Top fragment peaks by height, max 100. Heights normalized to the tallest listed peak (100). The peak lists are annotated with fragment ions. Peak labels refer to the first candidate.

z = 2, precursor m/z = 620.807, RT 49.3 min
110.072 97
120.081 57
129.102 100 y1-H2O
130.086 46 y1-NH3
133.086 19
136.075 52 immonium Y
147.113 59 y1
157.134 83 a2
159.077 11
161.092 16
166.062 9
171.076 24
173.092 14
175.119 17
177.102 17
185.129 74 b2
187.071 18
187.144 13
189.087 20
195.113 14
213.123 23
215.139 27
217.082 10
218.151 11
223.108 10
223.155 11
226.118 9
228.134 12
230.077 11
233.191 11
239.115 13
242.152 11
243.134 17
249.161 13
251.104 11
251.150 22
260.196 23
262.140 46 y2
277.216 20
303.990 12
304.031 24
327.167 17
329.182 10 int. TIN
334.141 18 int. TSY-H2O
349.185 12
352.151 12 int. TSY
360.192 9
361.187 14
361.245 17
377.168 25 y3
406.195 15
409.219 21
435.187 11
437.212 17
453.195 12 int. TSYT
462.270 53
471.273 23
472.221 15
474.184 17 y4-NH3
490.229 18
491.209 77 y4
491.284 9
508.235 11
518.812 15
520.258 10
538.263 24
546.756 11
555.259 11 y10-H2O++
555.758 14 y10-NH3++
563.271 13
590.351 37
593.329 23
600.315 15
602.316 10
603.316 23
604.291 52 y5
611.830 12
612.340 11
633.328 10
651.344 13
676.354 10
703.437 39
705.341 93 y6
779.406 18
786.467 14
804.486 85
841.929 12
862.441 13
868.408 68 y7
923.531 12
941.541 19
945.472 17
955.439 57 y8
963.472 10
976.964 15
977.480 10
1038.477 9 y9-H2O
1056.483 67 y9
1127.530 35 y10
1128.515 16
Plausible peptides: {"IATSYTINDDK": "99%"}
Mods: none; Elemental formula: C53H85N13O21; Intensity explained: 42%; Bond coverage: 10 of 10; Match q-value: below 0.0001; Source protein: Outer membrane protein (HCBAA847_1133, A0AAI8QH29); Protein positions: 184-194; Measured neutral mass: 1239.599 Da; Order taken from the database: none
Further peaks fit a co-eluting peptide: GELHTIGATTLK [z=2] - 187.071 = b2, 260.196 = y2, 361.245 = y3, 437.212 = b4, 538.263 = b5, 590.351 = y6, 651.344 = b6, 703.437 = y7, 779.406 = b8, 804.486 = y8, 941.541 = y9

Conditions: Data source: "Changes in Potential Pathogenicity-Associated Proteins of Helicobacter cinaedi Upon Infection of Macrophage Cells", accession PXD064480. Species: Helicobacter cinaedi CCUG 18818 = ATCC BAA-847. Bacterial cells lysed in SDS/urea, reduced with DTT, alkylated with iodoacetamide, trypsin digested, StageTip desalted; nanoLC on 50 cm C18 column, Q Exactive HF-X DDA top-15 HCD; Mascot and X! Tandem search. Experimental condition: strain: ATCC BAA-847. Cleaved with trypsin.